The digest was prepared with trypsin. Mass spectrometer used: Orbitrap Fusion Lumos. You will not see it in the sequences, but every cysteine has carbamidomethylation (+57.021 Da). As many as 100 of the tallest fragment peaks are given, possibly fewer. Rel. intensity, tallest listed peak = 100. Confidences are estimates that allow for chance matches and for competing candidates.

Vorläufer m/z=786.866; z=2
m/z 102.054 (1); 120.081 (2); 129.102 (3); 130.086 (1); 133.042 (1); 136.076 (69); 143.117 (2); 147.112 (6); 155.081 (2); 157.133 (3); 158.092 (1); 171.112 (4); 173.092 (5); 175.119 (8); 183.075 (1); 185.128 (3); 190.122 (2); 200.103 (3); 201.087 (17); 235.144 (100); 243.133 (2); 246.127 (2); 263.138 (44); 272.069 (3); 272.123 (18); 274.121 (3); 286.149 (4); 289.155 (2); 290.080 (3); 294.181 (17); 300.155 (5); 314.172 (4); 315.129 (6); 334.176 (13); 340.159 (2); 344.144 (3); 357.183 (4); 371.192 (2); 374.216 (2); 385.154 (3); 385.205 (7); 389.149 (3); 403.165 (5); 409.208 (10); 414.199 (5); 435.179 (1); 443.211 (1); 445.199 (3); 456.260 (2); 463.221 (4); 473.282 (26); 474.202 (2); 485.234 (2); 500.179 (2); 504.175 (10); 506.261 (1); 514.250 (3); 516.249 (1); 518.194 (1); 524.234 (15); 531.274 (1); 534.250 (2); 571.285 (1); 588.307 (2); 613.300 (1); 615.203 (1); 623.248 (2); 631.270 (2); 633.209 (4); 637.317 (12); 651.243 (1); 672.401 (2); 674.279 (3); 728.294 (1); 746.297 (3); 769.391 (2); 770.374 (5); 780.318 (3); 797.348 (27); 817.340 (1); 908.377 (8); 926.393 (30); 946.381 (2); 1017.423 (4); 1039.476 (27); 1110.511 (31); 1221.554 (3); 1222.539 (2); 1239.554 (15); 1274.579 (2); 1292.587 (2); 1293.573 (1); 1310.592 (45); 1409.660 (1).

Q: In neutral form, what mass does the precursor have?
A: In daltons, 1571.717, from (m/z − 1.00728) × 2.

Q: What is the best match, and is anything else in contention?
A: YVAEALECLDDFK
Posterior probability: 99%

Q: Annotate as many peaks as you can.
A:
  147.112 y(1)
  294.181 y(2)
  409.208 y(3)
  524.234 y(4)
  637.317 y(5)
  797.348 y(6)
  926.393 y(7)
  1039.476 y(8)
  1110.511 y(9)
  1239.554 y(10)
  1310.592 y(11)
  1409.660 y(12)
  263.138 b(2)
  334.176 b(3)
  463.221 b(4)
  534.250 b(5)
  129.102 y(1)-H2O
  130.086 y(1)-NH3
  780.318 y(6)-NH3
  908.377 y(7)-H2O
  1221.554 y(10)-H2O
  1222.539 y(10)-NH3
  1292.587 y(11)-H2O
  1293.573 y(11)-NH3
  516.249 b(5)-H2O
  235.144 a(2)
  506.261 a(5)
  143.117 int. VA-CO
  157.133 int. AL-CO
  171.112 int. VA
  173.092 int. AE-CO
  183.075 int. AE-H2O
  185.128 int. AL
  201.087 int. AE
  243.133 int. LE
  246.127 int. CL-CO
  272.069 int. EC-H2O
  272.123 int. AEA
  274.121 int. CL
  290.080 int. EC
  300.155 int. VAE
  314.172 int. EAL
  344.144 int. LDD
  371.192 int. VAEA
  385.154 int. LEC-H2O
  385.205 int. AEAL
  389.149 int. CLD
  403.165 int. LEC
  443.211 int. EALE
  474.202 int. ALEC
  504.175 int. CLDD
  518.194 int. ECLD
  102.054 imm. E
  120.081 imm. F
  133.042 imm. C(cam)
  136.076 imm. Y